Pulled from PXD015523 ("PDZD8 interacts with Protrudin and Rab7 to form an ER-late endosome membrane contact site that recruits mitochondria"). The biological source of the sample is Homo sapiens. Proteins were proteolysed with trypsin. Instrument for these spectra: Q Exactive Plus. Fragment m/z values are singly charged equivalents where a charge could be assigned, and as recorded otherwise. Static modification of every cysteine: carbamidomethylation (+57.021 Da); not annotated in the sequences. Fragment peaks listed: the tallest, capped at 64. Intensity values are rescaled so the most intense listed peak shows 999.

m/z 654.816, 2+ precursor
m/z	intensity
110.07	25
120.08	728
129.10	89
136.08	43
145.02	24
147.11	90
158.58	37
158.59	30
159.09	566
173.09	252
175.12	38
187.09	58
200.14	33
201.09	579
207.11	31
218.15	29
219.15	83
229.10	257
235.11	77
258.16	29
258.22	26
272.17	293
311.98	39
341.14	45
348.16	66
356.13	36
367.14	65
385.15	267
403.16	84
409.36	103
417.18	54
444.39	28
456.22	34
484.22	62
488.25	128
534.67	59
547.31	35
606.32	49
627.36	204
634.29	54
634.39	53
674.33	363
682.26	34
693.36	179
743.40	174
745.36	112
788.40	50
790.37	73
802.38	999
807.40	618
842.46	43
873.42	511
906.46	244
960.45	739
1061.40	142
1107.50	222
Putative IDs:
#1 ESWVNSLQM(ox)AK - 0.99
Modified residues: oxidation on M9; Share of listed intensity explained: 26%; Cleavages seen: 6 of 10; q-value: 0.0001; Protein: Rho guanine nucleotide exchange factor 10 (ARHGEF10, O15013); Location: 841-851
Annotated peaks: 129.10 = y1-18, 147.11 = y1, 159.09 = immonium W, 200.14 = y2-18, 218.15 = y2, 348.16 = y3-17, 385.15 = b3-18, 403.16 = b3, 484.22 = b4-18, 606.32 = y5, 693.36 = y6, 790.37 = y7-17, 807.40 = y7, 906.46 = y8